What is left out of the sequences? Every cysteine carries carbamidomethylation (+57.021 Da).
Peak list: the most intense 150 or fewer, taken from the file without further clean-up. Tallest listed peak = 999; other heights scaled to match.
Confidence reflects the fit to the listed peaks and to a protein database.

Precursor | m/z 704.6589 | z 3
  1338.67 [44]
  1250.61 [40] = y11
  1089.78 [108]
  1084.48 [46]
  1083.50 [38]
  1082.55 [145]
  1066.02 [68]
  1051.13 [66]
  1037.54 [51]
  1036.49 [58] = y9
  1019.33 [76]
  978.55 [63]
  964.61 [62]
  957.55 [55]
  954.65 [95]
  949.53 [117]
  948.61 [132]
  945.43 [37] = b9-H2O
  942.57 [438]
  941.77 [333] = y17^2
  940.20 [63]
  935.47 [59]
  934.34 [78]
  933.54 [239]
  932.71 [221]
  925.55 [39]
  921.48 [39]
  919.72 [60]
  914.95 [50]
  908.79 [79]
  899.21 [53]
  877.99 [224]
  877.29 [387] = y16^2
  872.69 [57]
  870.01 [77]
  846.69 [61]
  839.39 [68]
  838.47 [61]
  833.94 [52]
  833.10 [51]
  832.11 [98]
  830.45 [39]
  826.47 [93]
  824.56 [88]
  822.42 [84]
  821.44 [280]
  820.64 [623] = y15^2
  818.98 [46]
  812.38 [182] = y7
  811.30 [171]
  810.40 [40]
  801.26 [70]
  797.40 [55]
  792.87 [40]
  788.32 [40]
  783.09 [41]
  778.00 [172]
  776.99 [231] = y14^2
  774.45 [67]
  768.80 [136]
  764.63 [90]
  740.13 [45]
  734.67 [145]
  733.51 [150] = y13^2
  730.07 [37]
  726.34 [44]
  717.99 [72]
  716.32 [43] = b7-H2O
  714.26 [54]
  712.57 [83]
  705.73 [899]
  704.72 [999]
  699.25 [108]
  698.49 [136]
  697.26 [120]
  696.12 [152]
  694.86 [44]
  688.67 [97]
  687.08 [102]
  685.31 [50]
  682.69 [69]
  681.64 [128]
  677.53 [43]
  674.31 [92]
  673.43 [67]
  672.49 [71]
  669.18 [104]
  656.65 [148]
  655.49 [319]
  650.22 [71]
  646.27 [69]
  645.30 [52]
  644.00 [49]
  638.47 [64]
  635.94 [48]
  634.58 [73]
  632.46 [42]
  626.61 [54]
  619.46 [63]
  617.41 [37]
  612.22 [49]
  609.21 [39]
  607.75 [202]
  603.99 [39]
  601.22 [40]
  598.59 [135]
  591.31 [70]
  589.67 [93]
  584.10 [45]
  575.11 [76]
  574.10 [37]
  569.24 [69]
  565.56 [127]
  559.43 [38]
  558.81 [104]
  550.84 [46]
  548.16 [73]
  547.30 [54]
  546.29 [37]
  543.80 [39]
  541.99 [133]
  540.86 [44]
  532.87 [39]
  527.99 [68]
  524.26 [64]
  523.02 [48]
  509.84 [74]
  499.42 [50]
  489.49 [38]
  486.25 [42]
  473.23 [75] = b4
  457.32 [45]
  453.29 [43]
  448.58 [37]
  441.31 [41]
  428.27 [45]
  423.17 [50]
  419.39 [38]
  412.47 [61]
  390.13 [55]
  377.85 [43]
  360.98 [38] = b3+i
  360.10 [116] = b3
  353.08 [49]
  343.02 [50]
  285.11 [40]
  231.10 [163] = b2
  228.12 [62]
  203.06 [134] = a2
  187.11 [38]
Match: TEELSSSQTLSHDGGFFNR
Conf.: 99%
Alternatives: none close
Mods: none | Molecular formula: C89H134N26O34 | Error: -0.3 ppm | Share of listed intensity explained: 17% | Bonds covered: 8 of 18 | Source protein: G kinase-anchoring protein 1 (GKAP1, Q5VSY0) | Position in protein: 194-212 | Protein's organism: Homo sapiens | Precursor neutral mass: 2110.955 Da | Residues whose order the peaks leave open: T1-E2, S7-Q8, T9-L10, S11-H12, D13-R19

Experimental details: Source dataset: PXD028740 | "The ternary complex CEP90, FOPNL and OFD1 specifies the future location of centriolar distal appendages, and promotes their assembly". This one is from Homo sapiens. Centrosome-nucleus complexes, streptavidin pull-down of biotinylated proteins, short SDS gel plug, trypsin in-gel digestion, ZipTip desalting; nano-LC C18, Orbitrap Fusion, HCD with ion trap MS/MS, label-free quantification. Sample conditions: strain: HEK293 Flp-In T-REx; material: centrosome-nucleus complexes; extract: streptavidin pull-down (BioID). Digestion enzyme: trypsin. Acquisition: CID on Orbitrap Fusion. MS2 resolution: low (0.5 m/z tolerance).